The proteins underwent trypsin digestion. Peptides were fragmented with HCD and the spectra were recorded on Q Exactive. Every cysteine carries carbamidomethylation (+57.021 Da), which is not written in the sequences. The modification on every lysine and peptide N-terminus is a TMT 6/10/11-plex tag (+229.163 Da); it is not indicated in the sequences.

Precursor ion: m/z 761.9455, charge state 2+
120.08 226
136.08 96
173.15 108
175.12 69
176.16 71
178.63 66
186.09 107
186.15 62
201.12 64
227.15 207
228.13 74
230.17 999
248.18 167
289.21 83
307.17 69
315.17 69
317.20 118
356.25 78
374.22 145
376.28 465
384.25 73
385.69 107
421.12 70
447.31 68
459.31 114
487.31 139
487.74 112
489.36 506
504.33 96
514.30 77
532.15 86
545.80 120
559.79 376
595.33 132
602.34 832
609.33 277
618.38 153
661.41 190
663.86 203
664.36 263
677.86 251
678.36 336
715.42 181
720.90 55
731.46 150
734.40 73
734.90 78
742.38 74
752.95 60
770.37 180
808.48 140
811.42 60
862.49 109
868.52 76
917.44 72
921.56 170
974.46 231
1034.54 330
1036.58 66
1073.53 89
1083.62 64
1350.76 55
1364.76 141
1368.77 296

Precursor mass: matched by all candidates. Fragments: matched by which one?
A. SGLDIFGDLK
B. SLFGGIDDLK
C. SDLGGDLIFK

It is A, SGLDIFGDLK. Counting the matched b and y ions gives 13 for A, 4 for B and 4 for C.

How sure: 99%
Labelled peaks:
immonium F	120.08
intact tag	230.17
a1	289.21
b1	317.20
b2	374.22
y1	376.28
a3	459.31
b3	487.31
y2	489.36
b4	602.34
y4	661.41
b5	715.42
p-H2O++	752.95
y5	808.48
b6	862.49
y6	921.56
b8	1034.54
y7	1036.58